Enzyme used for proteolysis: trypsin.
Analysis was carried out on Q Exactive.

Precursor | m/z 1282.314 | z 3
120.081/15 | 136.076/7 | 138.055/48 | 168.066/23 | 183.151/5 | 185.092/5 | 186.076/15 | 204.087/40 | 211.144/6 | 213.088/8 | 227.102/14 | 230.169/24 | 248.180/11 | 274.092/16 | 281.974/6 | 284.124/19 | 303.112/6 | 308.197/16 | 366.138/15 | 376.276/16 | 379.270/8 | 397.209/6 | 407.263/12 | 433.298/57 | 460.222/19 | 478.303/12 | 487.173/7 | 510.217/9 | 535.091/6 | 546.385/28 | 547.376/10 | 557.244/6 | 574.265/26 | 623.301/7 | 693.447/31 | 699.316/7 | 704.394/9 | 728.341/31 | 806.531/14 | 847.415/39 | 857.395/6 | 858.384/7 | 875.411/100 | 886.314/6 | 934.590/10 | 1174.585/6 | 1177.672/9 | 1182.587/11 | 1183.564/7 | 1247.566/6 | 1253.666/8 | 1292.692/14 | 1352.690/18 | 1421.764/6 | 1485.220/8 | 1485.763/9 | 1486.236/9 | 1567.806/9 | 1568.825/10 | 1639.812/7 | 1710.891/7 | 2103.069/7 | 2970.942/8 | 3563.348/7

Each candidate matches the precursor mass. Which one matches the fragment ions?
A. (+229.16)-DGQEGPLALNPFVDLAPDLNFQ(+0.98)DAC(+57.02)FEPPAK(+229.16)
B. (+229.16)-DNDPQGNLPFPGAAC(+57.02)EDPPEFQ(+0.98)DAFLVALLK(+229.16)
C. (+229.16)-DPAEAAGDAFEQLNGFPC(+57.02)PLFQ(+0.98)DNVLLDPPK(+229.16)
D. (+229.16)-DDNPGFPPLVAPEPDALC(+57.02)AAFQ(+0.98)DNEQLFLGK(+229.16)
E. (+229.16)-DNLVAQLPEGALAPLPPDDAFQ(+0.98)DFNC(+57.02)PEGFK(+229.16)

It is D, (+229.16)-DDNPGFPPLVAPEPDALC(+57.02)AAFQ(+0.98)DNEQLFLGK(+229.16).

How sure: 0.90
Not ruled out: (+229.16)-DDNPGFPPLVAPEPDALC(+57.02)AAFQDNEQLFLGK(+229.16) as its M+1 isotope, 0.05
Assigned peaks under the best match: 875.411 = b_6; 433.298 = y_2; 847.415 = a_6; 728.341 = b_5; 693.447 = y_4; 546.385 = y_3; 574.265 = b_3; 230.169 = cleaved tag; 284.124 = PDA internal; 460.222 = b_2; 1352.690 = b_11; 376.276 = y_1; 308.197 = PPL internal; 120.081 = imm F; 806.531 = y_5; 227.102 = PE internal; 1292.692 = y_9; 478.303 = PPLVA internal; 407.263 = PPLV internal; 1182.587 = b_9; 1568.825 = y_11; 934.590 = y_6; 1177.672 = y_8; 510.217 = PEPDA internal; 1485.763 = y_25^2; 213.088 = PD internal; 623.301 = PEPDAL internal; 858.384 = b_6-NH3; 1710.891 = y_13; 397.209 = VAPE internal; 1421.764 = y_10; 211.144 = PL internal; 857.395 = b_6-H2O; 557.244 = b_3-NH3; 303.112 = C(+57.02)AA internal; 185.092 = PD-CO internal; 183.151 = PL-CO internal